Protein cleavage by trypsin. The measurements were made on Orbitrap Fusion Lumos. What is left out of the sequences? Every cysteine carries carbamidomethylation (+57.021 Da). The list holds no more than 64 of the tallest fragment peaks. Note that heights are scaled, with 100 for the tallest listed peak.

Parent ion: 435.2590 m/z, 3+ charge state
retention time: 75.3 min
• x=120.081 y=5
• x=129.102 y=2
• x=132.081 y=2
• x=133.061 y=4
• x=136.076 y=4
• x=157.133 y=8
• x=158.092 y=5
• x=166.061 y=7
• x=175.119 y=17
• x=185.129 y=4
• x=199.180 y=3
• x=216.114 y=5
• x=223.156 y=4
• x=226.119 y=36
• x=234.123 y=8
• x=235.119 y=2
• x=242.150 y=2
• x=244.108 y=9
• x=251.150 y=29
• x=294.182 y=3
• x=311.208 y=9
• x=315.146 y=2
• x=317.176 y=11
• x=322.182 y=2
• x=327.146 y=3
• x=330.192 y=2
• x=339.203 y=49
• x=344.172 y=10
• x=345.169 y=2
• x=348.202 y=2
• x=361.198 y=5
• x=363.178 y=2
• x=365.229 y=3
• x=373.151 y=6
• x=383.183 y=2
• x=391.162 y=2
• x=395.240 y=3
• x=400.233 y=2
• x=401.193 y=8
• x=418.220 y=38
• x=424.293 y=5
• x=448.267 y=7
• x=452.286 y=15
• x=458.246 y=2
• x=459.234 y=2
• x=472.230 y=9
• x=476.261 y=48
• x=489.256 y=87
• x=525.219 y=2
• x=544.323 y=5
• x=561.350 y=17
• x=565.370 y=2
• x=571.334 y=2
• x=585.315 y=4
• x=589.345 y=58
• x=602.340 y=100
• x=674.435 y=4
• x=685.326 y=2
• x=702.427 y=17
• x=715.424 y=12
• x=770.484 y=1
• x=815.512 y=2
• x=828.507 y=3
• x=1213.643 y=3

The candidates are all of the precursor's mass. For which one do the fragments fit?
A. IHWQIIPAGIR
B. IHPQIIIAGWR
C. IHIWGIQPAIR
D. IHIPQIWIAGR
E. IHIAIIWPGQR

Final answer: B, IHPQIIIAGWR. b and y ions matched: 2 for A, 13 for B, 2 for C, 6 for D and 2 for E.

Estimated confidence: 99%
Assignments: internal IA-CO = 157.133, y1-NH3 = 158.092, y1 = 175.119, internal IA = 185.129, internal GW-CO = 216.114, a2 = 223.156, internal PQ = 226.119, internal HP = 235.119, internal QI = 242.150, internal GW = 244.108, b2 = 251.150, internal AGW = 315.146, b3-H2O = 330.192, internal PQI = 339.203, y2-NH3 = 344.172, b3 = 348.202, y2 = 361.198, internal HPQ = 363.178, y3-NH3 = 401.193, y3 = 418.220, a4 = 448.267, internal PQII = 452.286, b4-H2O = 458.246, b4-NH3 = 459.234, y4-NH3 = 472.230, b4 = 476.261, y4 = 489.256, a5 = 561.350, internal PQIII = 565.370, b5-H2O = 571.334, y5-NH3 = 585.315, b5 = 589.345, y5 = 602.340, a6 = 674.435, b6 = 702.427, y6 = 715.424, b7 = 815.512, y7 = 828.507